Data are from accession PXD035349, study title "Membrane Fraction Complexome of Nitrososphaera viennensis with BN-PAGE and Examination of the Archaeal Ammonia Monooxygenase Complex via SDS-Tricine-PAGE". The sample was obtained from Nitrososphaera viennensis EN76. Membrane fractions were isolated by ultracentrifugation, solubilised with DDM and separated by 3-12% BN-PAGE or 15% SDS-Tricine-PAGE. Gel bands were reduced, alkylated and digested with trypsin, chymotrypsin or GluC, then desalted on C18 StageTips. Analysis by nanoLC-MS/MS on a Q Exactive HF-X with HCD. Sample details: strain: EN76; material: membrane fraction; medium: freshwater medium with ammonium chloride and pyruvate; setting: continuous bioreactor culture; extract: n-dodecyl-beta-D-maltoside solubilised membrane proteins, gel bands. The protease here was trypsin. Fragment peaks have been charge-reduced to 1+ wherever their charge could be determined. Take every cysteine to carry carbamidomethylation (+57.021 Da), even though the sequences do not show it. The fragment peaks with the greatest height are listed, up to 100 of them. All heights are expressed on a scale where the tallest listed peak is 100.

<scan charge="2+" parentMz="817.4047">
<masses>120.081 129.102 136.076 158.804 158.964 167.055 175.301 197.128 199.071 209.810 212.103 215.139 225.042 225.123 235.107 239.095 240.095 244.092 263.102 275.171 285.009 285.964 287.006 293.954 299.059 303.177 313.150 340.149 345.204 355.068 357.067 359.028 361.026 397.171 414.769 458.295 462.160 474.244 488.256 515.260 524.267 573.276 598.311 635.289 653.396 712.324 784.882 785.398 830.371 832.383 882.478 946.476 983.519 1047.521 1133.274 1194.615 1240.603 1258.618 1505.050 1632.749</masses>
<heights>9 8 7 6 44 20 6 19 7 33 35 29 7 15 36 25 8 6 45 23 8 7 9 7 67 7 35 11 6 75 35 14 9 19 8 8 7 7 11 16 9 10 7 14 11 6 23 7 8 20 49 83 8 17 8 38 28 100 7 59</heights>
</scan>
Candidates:
#1 DFLPNTPTLM[Oxidation]NAGAR (prob. 0.99)
Formula: C70H112N20O23S
Theoretical neutral mass: 1632.7930 Da
Error: +1.1 ppm
Matched intensity: 40%
Backbone bonds with an ion: 7 of 14
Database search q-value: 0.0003
Neutral mass: 1632.795 Da
Peak labels: 120.08 = immonium F, 235.11 = a2, 263.10 = b2, 303.18 = y3, 313.15 = internal PNT, 488.26 = y5, 515.26 = y10-H2O^2+, 524.27 = y10^2+, 635.29 = y6, 785.40 = precursor-CH4SO^2+, 882.48 = y9-CH4SO, 946.48 = y9, 983.52 = y10-CH4SO, 1047.52 = y10, 1194.62 = y12-CH4SO, 1240.60 = y12-H2O, 1258.62 = y12